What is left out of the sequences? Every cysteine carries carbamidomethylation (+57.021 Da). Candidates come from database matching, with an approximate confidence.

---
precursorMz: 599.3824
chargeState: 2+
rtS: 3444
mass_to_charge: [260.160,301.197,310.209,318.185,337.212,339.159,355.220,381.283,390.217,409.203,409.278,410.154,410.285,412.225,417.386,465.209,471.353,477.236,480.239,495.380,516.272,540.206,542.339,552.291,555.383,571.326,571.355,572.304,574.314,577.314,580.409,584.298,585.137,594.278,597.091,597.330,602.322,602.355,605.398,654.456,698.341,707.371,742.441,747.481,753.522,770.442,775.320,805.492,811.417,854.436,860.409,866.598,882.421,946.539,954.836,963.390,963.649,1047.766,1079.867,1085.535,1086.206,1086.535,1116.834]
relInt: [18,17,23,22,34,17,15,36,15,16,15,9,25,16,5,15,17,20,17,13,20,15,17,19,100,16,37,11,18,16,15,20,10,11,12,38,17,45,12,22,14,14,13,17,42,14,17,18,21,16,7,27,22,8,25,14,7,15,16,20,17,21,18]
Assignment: SFPLVVPVIVK [secure, 99%]
Molecular formula: C60H100N12O13 | Theoretical neutral mass: 1196.7533 Da | Intensity explained: 16% | Backbone bonds with an ion: 5 of 10 | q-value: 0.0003 | Precursor neutral mass: 1196.750 Da | Residues whose order the peaks leave open: S1-F2, P7-K11
Identified fragments: 555.383 is y5, 654.456 is y6, 753.522 is y7, 866.598 is y8, 963.649 is y9

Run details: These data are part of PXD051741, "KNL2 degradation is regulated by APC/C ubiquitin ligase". The analysed material came from Arabidopsis thaliana. Recorded for this sample: extract: IgG bead affinity purification, in-gel tryptic digest. Digestion was done with trypsin. For these measurements the instrument was maXis.